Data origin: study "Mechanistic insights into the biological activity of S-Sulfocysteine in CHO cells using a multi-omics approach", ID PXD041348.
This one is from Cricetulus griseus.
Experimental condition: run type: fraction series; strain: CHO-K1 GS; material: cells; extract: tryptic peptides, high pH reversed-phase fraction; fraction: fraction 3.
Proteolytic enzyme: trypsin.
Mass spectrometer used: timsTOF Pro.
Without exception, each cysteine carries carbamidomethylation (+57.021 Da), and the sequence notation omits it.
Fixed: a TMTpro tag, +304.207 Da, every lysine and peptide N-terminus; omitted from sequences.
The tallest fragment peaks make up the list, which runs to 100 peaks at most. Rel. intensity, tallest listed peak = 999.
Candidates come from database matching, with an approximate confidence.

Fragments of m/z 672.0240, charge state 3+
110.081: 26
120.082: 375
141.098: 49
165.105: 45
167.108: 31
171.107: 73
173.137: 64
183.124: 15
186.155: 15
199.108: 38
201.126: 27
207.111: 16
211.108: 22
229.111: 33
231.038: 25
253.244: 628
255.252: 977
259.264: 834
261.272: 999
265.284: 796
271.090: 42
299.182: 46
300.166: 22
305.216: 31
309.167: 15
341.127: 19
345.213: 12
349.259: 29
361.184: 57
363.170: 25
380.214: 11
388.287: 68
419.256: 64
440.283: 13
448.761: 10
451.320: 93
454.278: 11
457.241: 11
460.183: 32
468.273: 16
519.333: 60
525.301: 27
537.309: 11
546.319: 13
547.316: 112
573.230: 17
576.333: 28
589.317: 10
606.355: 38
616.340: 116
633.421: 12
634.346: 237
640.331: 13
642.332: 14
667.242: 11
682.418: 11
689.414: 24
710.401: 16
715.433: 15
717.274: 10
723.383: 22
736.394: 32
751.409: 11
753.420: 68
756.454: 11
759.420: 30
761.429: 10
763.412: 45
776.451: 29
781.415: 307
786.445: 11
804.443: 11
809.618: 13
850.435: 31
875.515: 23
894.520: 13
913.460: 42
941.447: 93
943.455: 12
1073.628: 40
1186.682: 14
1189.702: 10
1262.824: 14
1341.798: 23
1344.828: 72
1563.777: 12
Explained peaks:
451.320 → y1 +K
776.451 → y4 +N(-17.03)LD
875.515 → y5 +V
1073.628 → y7 +PT
537.309 → y7^2
419.256 → b1 +N
547.316 → b2 +Q
634.346 → b3 +S
781.415 → b4 +F
941.447 → b5 +C
759.420 → y4-NH3
380.214 → y4-NH3^2
616.340 → b3-H2O
763.412 → b4-H2O
606.355 → a3
753.420 → a4
120.082 → Imm-F
305.216 → tag ion
Call: NQSFCPTVN(-17.03)LDK
How sure: moderate, 70%
Other possibilities: another sequence or form, very weak, 30%
Precursor neutral mass: 2013.050 Da